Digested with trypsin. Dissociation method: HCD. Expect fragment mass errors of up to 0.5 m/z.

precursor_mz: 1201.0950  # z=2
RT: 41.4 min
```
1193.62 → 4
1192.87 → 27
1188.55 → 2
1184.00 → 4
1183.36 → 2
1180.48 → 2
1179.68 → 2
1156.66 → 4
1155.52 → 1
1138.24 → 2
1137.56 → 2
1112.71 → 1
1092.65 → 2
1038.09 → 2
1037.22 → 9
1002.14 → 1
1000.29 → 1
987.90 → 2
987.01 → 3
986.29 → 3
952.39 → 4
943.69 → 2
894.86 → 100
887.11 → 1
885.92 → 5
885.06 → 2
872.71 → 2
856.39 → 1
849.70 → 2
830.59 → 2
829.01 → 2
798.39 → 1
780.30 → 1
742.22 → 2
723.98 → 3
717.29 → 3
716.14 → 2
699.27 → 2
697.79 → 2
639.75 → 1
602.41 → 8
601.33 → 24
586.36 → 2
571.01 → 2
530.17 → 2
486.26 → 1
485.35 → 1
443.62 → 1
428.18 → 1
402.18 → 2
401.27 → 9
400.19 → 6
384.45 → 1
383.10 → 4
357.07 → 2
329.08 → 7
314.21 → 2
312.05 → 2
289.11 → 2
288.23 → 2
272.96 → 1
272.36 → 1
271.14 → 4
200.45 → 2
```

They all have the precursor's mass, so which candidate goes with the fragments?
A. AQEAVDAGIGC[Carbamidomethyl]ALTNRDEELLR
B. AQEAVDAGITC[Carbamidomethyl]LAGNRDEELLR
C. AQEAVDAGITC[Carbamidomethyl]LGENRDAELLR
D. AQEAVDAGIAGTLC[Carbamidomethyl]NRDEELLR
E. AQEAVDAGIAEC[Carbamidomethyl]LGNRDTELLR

C fits best. b and y ions that find a matching peak: 11 for A, 11 for B, 15 for C, 11 for D and 12 for E.

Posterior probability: 99%
Labelled peaks:
- y2-NH3+, 271.14
- y2+, 288.23
- b3+, 329.08
- b4-NH3+, 383.10
- b4+, 400.19
- y3+, 401.27
- y3+ M+1, 402.18
- y5+, 601.33
- y5+ M+1, 602.41
- y14++, 830.59
- y16++, 894.86
- y19++, 1037.22
- y21-H2O++, 1156.66
- parent-NH3++, 1192.87